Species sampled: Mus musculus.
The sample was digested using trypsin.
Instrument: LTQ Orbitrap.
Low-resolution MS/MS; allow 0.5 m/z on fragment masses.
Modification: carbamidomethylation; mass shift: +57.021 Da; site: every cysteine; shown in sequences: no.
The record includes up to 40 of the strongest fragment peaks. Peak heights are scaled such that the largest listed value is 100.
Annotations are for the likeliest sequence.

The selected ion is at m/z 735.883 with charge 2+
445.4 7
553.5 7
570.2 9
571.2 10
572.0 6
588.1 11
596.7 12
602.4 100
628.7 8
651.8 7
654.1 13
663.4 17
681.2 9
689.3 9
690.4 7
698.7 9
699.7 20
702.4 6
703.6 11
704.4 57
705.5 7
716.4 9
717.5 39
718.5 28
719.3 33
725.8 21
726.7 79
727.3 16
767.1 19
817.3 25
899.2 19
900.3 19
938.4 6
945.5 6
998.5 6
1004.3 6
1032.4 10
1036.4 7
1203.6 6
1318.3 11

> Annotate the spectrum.
704.4 is y6; 817.3 is y7; 945.5 is y8; 1032.4 is y9; 596.7 is y10^2; 654.1 is b5; 767.1 is b6; 1318.3 is b11; 726.7 is p-H2O^2; 705.5 is y6 isotope

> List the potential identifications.
FMCSQLPNQVLK(+6)
Estimated confidence: very high
Competing matches: n/a

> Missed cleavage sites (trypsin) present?
Missed cleavages: none.